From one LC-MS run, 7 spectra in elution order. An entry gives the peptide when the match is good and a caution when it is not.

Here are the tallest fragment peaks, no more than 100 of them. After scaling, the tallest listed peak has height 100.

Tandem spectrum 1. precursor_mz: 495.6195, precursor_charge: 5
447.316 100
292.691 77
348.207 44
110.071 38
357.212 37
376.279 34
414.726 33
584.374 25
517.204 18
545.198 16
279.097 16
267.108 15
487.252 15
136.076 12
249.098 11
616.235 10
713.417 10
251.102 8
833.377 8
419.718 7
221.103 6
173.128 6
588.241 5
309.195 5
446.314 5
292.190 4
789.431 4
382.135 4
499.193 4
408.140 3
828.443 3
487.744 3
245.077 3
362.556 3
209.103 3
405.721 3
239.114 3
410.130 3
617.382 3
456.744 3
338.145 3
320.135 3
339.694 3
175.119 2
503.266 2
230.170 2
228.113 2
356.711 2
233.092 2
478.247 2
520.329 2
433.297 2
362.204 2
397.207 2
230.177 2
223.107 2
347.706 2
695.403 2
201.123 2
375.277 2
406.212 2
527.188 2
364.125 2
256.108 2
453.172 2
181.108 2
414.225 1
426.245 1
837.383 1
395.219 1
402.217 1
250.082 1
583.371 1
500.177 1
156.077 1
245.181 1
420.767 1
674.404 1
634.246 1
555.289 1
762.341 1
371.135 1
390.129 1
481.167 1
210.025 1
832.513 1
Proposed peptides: no peptide assigned

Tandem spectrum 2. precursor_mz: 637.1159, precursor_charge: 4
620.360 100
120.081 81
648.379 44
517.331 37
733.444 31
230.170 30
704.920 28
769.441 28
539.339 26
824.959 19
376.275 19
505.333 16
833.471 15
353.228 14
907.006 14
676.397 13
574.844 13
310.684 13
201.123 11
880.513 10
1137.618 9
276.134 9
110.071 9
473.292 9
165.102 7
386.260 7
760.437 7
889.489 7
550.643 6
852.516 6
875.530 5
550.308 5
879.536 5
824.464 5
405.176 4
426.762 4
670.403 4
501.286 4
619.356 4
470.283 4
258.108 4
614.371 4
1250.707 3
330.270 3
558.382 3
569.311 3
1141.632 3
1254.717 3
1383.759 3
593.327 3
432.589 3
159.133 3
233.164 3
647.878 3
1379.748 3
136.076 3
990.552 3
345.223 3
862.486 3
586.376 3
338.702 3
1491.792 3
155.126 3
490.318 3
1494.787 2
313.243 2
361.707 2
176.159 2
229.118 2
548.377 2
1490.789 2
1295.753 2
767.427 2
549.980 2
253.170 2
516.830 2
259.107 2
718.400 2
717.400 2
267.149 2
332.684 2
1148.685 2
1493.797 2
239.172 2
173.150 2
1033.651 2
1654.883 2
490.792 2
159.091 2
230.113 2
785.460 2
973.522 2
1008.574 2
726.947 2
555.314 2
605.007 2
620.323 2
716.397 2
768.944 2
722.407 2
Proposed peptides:
1) FK(tmt)DIFQEIFDK(tmt)HYK(tmt) [0.99]
PTMs: a TMT 6/10/11-plex tag on K2, a TMT 6/10/11-plex tag on K11 and a TMT 6/10/11-plex tag on K14 | Cleavages seen: 12 of 13 | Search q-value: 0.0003 | Protein's organism: Mus musculus | Order not shown by the fragments: F1-K2
Interpreted peaks:
m/z 110.071: H immonium
m/z 120.081: F immonium
m/z 136.076: Y immonium
m/z 201.123: internal-DI-CO
m/z 229.118: internal-DI
m/z 230.113: internal-QE-CO
m/z 230.170: whole tag
m/z 253.170: b2^2
m/z 258.108: internal-QE
m/z 276.134: internal-FQ
m/z 310.684: b3^2
m/z 338.702: y3^2
m/z 345.223: y4^3
m/z 376.275: y1
m/z 405.176: internal-FQE
m/z 432.589: y6^3
m/z 470.283: y7^3
m/z 473.292: internal-K(tmt)D
m/z 505.333: b2
m/z 517.331: y4^2
m/z 539.339: y2
m/z 569.311: b7^2
m/z 574.844: y5^2
m/z 586.376: internal-K(tmt)DI
m/z 605.007: y10^3
m/z 620.360: b3
m/z 648.379: y6^2
m/z 676.397: y3
m/z 704.920: y7^2
m/z 733.444: b4
m/z 760.437: y8-H2O^2
m/z 769.441: y8^2
m/z 824.464: y9-H2O^2
m/z 824.959: y9-NH3^2
m/z 833.471: y9^2
m/z 852.516: a5
m/z 880.513: b5
m/z 907.006: y10^2
m/z 990.552: b6-H2O
m/z 1008.574: b6
m/z 1033.651: y4
m/z 1137.618: b7
m/z 1148.685: y5
m/z 1250.707: b8
m/z 1295.753: y6
m/z 1379.748: b9-H2O
m/z 1494.787: b10-H2O

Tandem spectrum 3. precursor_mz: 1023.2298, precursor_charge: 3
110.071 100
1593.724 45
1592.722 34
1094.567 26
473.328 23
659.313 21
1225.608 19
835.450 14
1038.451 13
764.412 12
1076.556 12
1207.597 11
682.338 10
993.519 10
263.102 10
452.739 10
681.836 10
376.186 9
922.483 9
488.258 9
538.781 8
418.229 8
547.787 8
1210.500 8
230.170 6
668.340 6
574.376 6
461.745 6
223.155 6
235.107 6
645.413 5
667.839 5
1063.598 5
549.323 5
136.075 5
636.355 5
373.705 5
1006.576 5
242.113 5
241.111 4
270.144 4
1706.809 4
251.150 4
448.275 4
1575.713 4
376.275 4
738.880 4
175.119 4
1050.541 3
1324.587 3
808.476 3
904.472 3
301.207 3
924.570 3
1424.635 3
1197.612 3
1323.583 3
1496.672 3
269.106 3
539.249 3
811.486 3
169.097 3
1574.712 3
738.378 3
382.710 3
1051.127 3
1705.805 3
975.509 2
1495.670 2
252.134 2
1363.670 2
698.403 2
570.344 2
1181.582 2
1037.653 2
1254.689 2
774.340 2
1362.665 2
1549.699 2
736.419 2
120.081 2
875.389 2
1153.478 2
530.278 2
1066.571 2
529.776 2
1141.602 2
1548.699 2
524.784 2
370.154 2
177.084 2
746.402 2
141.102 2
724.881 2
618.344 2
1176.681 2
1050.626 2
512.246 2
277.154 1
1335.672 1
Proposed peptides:
1) DFIYVSQDPK(tmt)DQLLLGPTYATPK(tmt) [0.90]
PTMs: a TMT 6/10/11-plex tag on K10 and a TMT 6/10/11-plex tag on K23 | Cleavages seen: 12 of 22 | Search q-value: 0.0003 | Protein's organism: Mus musculus | Order not shown by the fragments: D1-F2, V5-D8, P9-L14, P17-T18
Interpreted peaks:
m/z 120.081: F immonium
m/z 136.075: Y immonium
m/z 230.170: whole tag
m/z 235.107: a2
m/z 263.102: b2
m/z 376.186: b3
m/z 376.275: y1
m/z 473.328: y2
m/z 539.249: b4
m/z 574.376: y3
m/z 645.413: y4
m/z 808.476: y5
m/z 1006.576: y7
m/z 1050.626: y15^2
m/z 1051.127: y15^2 iso1
m/z 1063.598: y8
m/z 1176.681: y9

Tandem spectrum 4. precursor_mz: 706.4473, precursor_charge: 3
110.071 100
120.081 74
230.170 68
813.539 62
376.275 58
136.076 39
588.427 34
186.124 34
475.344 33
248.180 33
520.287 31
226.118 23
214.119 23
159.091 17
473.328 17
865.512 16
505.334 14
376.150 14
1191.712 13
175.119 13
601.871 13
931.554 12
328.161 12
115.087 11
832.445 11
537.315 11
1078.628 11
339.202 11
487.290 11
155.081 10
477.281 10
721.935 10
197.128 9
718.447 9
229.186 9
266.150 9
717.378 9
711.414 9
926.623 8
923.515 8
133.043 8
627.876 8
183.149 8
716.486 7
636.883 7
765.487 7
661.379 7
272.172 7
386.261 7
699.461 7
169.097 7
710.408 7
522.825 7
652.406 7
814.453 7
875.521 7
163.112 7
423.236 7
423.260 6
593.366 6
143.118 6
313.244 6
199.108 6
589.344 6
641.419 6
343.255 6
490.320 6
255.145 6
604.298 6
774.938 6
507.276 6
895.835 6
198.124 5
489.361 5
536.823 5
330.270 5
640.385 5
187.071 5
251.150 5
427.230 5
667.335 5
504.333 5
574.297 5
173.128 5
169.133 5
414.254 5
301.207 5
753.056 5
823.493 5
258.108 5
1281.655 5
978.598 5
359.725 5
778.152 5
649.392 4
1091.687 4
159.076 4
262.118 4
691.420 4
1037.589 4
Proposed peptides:
1) NVNVFK(tmt)FIIPQIVK(tmt) [0.99]
PTMs: a TMT 6/10/11-plex tag on K6 and a TMT 6/10/11-plex tag on K14 | Cleavages seen: 12 of 13 | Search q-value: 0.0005 | Protein's organism: Mus musculus | Order not shown by the fragments: N1-V2
Interpreted peaks:
m/z 120.081: F immonium
m/z 186.124: a2
m/z 214.119: b2
m/z 230.170: whole tag
m/z 328.161: b3
m/z 339.202: internal-IPQ
m/z 376.275: y1
m/z 427.230: b4
m/z 475.344: y2
m/z 574.297: b5
m/z 588.427: y3
m/z 652.406: internal-FK(tmt)F
m/z 699.461: y4-NH3
m/z 716.486: y4
m/z 718.447: internal-NVFK(tmt)
m/z 765.487: internal-FK(tmt)FI
m/z 813.539: y5
m/z 926.623: y6
m/z 931.554: b6
m/z 1078.628: b7
m/z 1191.712: b8

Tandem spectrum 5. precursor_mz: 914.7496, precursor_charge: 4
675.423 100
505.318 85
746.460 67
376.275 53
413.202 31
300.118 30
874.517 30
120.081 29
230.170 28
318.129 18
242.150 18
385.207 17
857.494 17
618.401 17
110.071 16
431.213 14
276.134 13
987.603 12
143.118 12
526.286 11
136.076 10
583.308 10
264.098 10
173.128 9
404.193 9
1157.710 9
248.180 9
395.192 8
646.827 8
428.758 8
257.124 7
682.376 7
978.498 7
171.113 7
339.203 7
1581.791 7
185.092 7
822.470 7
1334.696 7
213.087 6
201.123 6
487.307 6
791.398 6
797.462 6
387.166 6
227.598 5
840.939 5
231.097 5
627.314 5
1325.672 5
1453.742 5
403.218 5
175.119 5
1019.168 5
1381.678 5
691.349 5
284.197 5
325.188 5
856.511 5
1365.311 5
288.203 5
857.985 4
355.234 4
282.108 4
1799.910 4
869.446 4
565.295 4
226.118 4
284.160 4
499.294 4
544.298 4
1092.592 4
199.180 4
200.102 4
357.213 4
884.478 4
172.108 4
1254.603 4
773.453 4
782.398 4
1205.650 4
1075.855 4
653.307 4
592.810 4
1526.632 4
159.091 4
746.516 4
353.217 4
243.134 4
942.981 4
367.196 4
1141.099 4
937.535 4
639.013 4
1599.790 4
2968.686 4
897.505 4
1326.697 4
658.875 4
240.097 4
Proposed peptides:
1) ETSIIGVSLSSSTK(tmt)EEFQQFAGLLQAGIEK(tmt) [0.90]
PTMs: a TMT 6/10/11-plex tag on K14 and a TMT 6/10/11-plex tag on K30 | Cleavages seen: 13 of 29 | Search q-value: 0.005 | Protein's organism: Mus musculus | Order not shown by the fragments: E1-T2, G6-Q19, F20-A21, G22-L23
Interpreted peaks:
m/z 120.081: F immonium
m/z 143.118: internal-IG-CO
m/z 171.113: internal-IG
m/z 172.108: internal-QA-CO
m/z 173.128: internal-SI-CO
m/z 200.102: internal-QA
m/z 201.123: internal-SI
m/z 213.087: b2-H2O
m/z 230.170: whole tag
m/z 231.097: b2
m/z 242.150: internal-LQ
m/z 243.134: internal-IE
m/z 257.124: internal-QQ
m/z 276.134: internal-FQ
m/z 284.197: internal-IIG
m/z 300.118: b3-H2O
m/z 318.129: b3
m/z 355.234: internal-LLQ
m/z 357.213: internal-IGVS
m/z 376.275: y1
m/z 403.218: a4
m/z 404.193: internal-FQQ
m/z 413.202: b4-H2O
m/z 428.758: y6-H2O^2
m/z 431.213: b4
m/z 487.307: y2-H2O
m/z 505.318: y2
m/z 526.286: b5-H2O
m/z 544.298: b5
m/z 583.308: b6-H2O
m/z 618.401: y3
m/z 675.423: y4
m/z 682.376: b7-H2O
m/z 746.460: y5
m/z 856.511: y6-H2O
m/z 857.494: y6-NH3
m/z 874.517: y6
m/z 987.603: y7
m/z 1141.099: b19^2
m/z 1157.710: y9

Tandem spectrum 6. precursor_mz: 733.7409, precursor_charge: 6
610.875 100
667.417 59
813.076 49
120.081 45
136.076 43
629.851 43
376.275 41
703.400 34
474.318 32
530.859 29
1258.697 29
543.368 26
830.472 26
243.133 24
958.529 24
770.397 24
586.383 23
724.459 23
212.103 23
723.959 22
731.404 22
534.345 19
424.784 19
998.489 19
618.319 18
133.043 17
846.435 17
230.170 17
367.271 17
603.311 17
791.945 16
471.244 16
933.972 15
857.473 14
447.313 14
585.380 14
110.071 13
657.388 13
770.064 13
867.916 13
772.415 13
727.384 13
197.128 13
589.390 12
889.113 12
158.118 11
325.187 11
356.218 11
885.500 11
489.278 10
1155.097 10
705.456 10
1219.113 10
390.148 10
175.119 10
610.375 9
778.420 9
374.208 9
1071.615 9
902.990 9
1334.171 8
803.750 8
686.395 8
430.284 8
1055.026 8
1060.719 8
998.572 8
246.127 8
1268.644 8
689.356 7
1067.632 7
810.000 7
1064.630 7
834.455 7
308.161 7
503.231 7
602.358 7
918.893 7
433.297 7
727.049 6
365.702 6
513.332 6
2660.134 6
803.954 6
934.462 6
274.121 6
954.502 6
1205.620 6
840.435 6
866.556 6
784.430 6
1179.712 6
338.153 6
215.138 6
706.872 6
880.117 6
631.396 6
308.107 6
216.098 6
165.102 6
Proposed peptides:
1) (tmt)-SIIC(cam)PGYNAVLHIHTC(cam)IEEVEITALIC(cam)LVDK(tmt)K(tmt) isolated at M+1 [0.99]
PTMs: a TMT 6/10/11-plex tag on the N-terminus, carbamidomethylation on C4, carbamidomethylation on C16, carbamidomethylation on C27, a TMT 6/10/11-plex tag on K31 and a TMT 6/10/11-plex tag on K32 | Cleavages seen: 22 of 31 | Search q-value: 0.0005 | Protein's organism: Mus musculus | Order not shown by the fragments: S1-I2, P5-G6, Y7-A9, V10-I13, T15-C16, T23-A24
Interpreted peaks:
m/z 110.071: H immonium
m/z 133.043: C(cam) immonium
m/z 136.076: Y immonium
m/z 197.128: internal-IT-H2O
m/z 215.138: internal-IT
m/z 230.170: whole tag
m/z 243.133: internal-IE
m/z 246.127: internal-IC(cam)-CO
m/z 274.121: internal-IC(cam)
m/z 367.271: y2^2
m/z 376.275: y1
m/z 424.784: y3^2
m/z 430.284: b2
m/z 471.244: internal-IEEV
m/z 474.318: y4^2
m/z 530.859: y5^2
m/z 543.368: b3
m/z 602.358: y6-NH3^2
m/z 610.875: y6^2
m/z 667.417: y7^2
m/z 689.356: b16^3
m/z 703.400: b4
m/z 723.959: y8^2
m/z 724.459: y8^2 iso1
m/z 727.049: b17^3
m/z 727.384: b17^3 iso1
m/z 770.064: b18^3
m/z 770.397: b18^3 iso1
m/z 810.000: y10^2
m/z 813.076: b19^3
m/z 834.455: b13^2
m/z 857.473: b6
m/z 889.113: b21^3
m/z 902.990: b14^2
m/z 1060.719: y5
m/z 1205.620: b9
m/z 1219.113: b19^2
m/z 1268.644: b20^2

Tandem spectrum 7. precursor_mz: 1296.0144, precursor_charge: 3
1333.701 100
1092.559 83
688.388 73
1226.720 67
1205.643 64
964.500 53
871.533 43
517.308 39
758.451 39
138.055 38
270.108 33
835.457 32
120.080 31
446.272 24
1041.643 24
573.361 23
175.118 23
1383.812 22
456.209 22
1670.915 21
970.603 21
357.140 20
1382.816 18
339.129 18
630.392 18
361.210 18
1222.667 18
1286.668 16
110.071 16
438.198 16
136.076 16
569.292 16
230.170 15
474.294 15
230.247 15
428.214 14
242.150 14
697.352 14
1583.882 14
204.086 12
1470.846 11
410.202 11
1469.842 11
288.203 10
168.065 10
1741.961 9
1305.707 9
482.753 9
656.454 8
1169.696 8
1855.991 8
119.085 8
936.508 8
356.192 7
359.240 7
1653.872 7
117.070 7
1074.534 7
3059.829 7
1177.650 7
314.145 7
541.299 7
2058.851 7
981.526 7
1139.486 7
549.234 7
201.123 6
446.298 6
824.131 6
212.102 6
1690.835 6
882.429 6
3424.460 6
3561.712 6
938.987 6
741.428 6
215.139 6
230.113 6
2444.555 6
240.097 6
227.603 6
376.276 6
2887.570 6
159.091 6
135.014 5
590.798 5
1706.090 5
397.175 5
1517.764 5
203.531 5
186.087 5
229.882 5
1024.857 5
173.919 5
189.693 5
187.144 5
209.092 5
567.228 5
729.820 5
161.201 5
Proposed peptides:
1) (tmt)-MLVDFEQLQPGDSVIQNASNSGVGQAVIQIASALR isolated at M+1 [0.55]
2) (tmt)-MLVDFEQLQPGDSVIQ(deam)NASNSGVGQAVIQIASALR [0.30]
3) (tmt)-MLVDFEQLQPGDSVIQN(deam)ASNSGVGQAVIQIASALR [0.15]
Deamidation and a 13C precursor both add about 1 Da.
Protein's organism: Mus musculus
Interpreted peaks under the best match:
m/z 120.080: F immonium
m/z 175.118: y1
m/z 186.087: internal-NA
m/z 212.102: internal-ASA-H2O
m/z 230.113: internal-ASA
m/z 230.170: whole tag
m/z 242.150: internal-QL
m/z 270.108: internal-PGD
m/z 288.203: y2
m/z 314.145: internal-QNA
m/z 356.192: internal-IQN
m/z 357.140: internal-PGDS
m/z 359.240: y3
m/z 361.210: b1
m/z 446.272: y4
m/z 446.298: a2
m/z 456.209: internal-PGDSV
m/z 474.294: b2
m/z 517.308: y5
m/z 569.292: internal-PGDSVI
m/z 573.361: b3
m/z 630.392: y6
m/z 688.388: b4
m/z 741.428: y7-NH3
m/z 758.451: y7
m/z 835.457: b5
m/z 871.533: y8
m/z 936.508: a6
m/z 964.500: b6
m/z 970.603: y9
m/z 1041.643: y10
m/z 1092.559: b7
m/z 1169.696: y11
m/z 1177.650: a8
m/z 1205.643: b8
m/z 1226.720: y12
m/z 1305.707: a9
m/z 1333.701: b9
m/z 1382.816: y14
m/z 1383.812: y14 iso1
m/z 1469.842: y15
m/z 1470.846: y15 iso1
m/z 1583.882: y16
m/z 1670.915: y17
m/z 1741.961: y18
m/z 1855.991: y19

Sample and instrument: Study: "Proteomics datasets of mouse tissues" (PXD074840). This one is from Mus musculus. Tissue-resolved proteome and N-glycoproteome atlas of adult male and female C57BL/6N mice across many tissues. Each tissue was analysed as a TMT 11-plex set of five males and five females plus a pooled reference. Sample conditions: strain: C57BL/6N; sex: male and female mixed in TMT set. Digestion was done with trypsin. Mass spectrometer Orbitrap Exploris 240, fragmentation HCD.